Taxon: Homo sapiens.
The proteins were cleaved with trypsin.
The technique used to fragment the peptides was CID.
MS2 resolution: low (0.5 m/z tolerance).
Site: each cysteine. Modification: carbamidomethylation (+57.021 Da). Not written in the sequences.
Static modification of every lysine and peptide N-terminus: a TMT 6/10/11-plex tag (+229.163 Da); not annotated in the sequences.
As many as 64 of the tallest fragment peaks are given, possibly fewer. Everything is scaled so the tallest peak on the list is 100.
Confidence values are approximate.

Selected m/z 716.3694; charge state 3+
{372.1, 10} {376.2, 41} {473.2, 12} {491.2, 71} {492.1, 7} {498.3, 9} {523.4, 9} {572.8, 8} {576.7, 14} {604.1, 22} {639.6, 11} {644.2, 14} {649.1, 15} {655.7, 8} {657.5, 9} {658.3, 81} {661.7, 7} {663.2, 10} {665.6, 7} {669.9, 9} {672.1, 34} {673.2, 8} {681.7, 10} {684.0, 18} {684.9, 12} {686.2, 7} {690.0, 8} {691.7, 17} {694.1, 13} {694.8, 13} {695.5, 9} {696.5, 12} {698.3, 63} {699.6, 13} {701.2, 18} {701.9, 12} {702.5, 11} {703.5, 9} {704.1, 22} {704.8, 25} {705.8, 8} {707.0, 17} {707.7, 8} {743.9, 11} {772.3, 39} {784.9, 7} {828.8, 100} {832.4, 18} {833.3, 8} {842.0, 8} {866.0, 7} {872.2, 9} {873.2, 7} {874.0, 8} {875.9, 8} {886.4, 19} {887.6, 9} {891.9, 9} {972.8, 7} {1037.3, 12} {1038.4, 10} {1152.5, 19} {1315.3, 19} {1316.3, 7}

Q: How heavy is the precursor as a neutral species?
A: Take the m/z, subtract 1.00728, multiply what remains by 3, and you get 2146.086 Da.

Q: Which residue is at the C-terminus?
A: It is lysine (K).

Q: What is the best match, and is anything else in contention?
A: AAGSGVSDYDYLDLDK (very strong, 99%)

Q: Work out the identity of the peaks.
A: 376.2 = y1, 491.2 = y2, 604.1 = y3, 832.4 = y5, 694.8 = y9^2, 372.1 = b2, 672.1 = b6, 1037.3 = b9, 1152.5 = b10, 576.7 = b10^2, 1315.3 = b11, 658.3 = b11^2, 772.3 = b13^2, 828.8 = b14^2, 886.4 = b15^2, 473.2 = y2-H2O, 701.2 = y4-H2O, 498.3 = y6^2 or b4-H2O, 492.1 = y2 13C, 673.2 = b6 13C, 833.3 = y5 13C, 1038.4 = b9 13C, 1316.3 = b11 13C

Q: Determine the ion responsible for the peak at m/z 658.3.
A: m/z 658.3 is assigned as b11^2, that is, the first 11 residues (AAGSGVSDYDY), charge 2+.

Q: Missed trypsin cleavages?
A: Count: 0.